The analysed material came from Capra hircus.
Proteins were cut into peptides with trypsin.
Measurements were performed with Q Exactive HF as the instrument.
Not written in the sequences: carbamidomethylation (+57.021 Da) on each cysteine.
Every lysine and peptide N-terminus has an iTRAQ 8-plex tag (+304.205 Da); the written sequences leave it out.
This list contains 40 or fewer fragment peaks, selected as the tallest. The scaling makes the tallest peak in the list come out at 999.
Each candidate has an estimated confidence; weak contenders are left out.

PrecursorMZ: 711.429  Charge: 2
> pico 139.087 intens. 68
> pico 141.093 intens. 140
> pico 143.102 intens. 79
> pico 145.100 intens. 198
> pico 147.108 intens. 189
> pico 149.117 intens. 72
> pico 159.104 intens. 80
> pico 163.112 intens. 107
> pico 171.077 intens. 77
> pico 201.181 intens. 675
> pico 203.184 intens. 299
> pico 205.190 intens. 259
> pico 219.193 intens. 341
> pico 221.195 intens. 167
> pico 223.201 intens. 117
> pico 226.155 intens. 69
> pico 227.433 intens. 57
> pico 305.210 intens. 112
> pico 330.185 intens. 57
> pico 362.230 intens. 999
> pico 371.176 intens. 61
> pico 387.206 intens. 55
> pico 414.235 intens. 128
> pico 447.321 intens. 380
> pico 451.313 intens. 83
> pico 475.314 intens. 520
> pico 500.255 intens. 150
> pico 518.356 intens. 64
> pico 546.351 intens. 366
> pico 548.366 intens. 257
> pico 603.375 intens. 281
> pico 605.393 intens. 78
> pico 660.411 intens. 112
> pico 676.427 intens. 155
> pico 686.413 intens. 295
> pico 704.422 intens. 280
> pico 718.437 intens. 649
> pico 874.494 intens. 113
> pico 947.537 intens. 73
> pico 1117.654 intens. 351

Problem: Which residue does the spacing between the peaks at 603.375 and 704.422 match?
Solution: Gap: 101.047 | Match: threonine (T) | Residue mass: 101.048

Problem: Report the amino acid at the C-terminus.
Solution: Lysine [K].

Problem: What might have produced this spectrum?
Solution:
* GIAGTP(ox)GPK: 90%

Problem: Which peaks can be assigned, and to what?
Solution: b1 at 362.230 | y4 at 718.437 | b2 at 475.314 | a2 at 447.321 | b3 at 546.351 | b5-H2O at 686.413 | b4 at 603.375 | b5 at 704.422 | y2 at 548.366 | a5 at 676.427 | b7 at 874.494 | cleaved tag at 305.210 | y1 at 451.313 | y3 at 605.393 | P(ox)G internal at 171.077 | y7 at 947.537 | a3 at 518.356

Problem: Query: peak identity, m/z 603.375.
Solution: The ion observed at m/z 603.375 is b4. It represents the first 4 residues (GIAG), charge 1+.

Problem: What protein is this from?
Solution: Collagen type V alpha 2 chain (COL5A2, A0A452ECL1), residues 615 to 623 (not unique: other genes encoding it, 5).

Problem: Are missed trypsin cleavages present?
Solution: No site was missed.